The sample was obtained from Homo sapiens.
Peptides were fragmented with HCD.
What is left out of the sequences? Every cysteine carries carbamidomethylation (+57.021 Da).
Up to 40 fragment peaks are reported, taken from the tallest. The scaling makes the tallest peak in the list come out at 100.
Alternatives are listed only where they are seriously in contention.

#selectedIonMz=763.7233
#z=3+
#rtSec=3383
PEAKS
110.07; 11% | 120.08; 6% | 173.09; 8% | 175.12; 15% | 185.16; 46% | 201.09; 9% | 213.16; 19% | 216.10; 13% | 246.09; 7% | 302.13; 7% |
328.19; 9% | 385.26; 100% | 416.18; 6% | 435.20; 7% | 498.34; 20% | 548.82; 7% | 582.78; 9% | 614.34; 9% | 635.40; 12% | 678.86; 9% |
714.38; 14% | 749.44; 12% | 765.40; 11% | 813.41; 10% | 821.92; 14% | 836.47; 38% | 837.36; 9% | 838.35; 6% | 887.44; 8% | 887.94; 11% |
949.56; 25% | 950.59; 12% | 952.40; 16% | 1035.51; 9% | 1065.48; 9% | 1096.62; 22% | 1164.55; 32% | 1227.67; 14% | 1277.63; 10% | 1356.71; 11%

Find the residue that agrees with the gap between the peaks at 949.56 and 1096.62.
Subtraction gives 147.06, which matches the residue mass of phenylalanine (F) (147.07).

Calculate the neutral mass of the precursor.
The m/z less the proton mass (1.00728), all multiplied by 3, is 2288.148 Da.

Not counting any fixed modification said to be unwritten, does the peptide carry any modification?
No, none to report.

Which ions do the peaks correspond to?
y1 +R: 175.12
y3 +PL: 385.26
y4 +I: 498.34
y5 +H: 635.40
y6 +N: 749.44
y7 +S: 836.47
y8 +L: 949.56
y9 +F: 1096.62
y9²⁺: 548.82
y10 +M: 1227.67
y10²⁺: 614.34
y11 +E: 1356.71
y11²⁺: 678.86
y12²⁺ +A: 714.38
y14²⁺ +NT: 821.92
y15²⁺ +M: 887.44
y14-NH3²⁺: 813.41
y18-NH3²⁺: 1035.51
internal-TA: 173.09
internal-AE: 201.09
internal-NT: 216.10
internal-MN: 246.09
internal-TAE: 302.13
internal-NTAE: 416.18
immonium H: 110.07
immonium F: 120.08
y15²⁺ isotope: 887.94

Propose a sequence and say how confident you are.
TTAELMNTAEMFLSNHIPLR
Estimated confidence: 90%

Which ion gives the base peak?
m/z 385.26 represents y3, namely the last 3 residues (PLR), charge 1+.

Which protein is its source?
UDP-glucose:glycoprotein glucosyltransferase 1 (UGGT1, Q9NYU2), residues 509 to 528.